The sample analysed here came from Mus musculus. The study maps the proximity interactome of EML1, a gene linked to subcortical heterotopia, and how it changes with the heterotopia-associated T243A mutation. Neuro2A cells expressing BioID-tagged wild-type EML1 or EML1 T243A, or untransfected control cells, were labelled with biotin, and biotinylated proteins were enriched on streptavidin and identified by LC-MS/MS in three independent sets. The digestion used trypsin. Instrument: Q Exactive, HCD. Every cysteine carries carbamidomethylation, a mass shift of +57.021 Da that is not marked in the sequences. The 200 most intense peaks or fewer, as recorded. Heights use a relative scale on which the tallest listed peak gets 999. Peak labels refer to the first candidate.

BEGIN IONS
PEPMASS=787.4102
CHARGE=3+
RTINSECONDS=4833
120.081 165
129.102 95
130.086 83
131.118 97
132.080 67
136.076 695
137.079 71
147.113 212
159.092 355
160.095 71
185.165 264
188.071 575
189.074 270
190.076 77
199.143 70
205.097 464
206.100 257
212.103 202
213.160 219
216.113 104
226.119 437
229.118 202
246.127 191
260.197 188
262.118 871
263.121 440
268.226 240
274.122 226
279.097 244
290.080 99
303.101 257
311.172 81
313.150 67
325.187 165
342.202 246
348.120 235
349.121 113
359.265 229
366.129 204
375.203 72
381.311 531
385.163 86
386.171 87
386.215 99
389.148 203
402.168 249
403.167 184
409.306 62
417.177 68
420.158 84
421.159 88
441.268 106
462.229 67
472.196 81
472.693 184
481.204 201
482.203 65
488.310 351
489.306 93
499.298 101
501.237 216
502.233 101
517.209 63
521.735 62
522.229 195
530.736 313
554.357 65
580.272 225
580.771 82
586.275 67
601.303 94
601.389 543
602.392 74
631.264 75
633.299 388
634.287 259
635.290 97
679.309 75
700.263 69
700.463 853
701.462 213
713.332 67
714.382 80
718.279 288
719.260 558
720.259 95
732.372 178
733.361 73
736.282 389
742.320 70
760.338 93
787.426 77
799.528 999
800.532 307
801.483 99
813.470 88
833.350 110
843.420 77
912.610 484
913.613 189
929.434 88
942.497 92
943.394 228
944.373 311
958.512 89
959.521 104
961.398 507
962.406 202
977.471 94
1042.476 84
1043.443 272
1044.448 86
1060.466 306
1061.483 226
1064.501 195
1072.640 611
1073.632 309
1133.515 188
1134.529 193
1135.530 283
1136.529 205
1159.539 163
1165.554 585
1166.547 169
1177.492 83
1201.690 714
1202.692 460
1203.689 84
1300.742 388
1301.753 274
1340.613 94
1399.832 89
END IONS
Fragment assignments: 129.102 (y1-H2O+); 130.086 (y1-NH3+); 136.076 (immonium Y); 137.079 (immonium Y isotope); 147.113 (y1+); 185.165 (int. LV-CO); 199.143 (int. VV); 213.160 (int. LV); 226.119 (int. PQ); 229.118 (int. VE); 260.197 (y2+); 274.122 (b2-H2O+); 290.080 (int. EC); 313.150 (int. SPQ); 325.187 (int. PQV); 342.202 (int. VLE); 359.265 (y3+); 389.148 (b3-NH3+); 403.167 (int. ECL); 441.268 (int. VVLE); 488.310 (y4+); 502.233 (int. VECL); 517.209 (b4-H2O+); 601.389 (y5+); 602.392 (y5+ isotope); 700.463 (y6+); 701.462 (y6+ isotope); 713.332 (int. PQVVEC); 718.279 (b6-H2O+); 719.260 (b6-NH3+); 720.259 (b6-NH3+ isotope); 736.282 (b6+); 799.528 (y7+); 800.532 (y7+ isotope); 833.350 (b7+); 912.610 (y8+); 913.613 (y8+ isotope); 943.394 (b8-H2O+); 944.373 (b8-NH3+); 961.398 (b8+); 962.406 (b8+ isotope); 1042.476 (b9-H2O+); 1043.443 (b9-NH3+); 1044.448 (b9-NH3+ isotope); 1060.466 (b9+); 1072.640 (y9+); 1159.539 (b10+); 1201.690 (y10+); 1202.692 (y10+ isotope); 1203.689 (y10+ 2nd isotope); 1300.742 (y11+); 1301.753 (y11+ isotope); 1399.832 (y12+)
Sequence: QYNENSPQVVECLVVLEVLK
Estimated probability: 99%
Modifications: only the fixed ones
Chemical formula: C104H170N26O34S
Calculated mass: 2359.2093 Da
Error: -0.2 ppm
Share of listed intensity explained: 51%
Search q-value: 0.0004
Neutral mass: 2359.209 Da
Order taken from the database: Q1-S6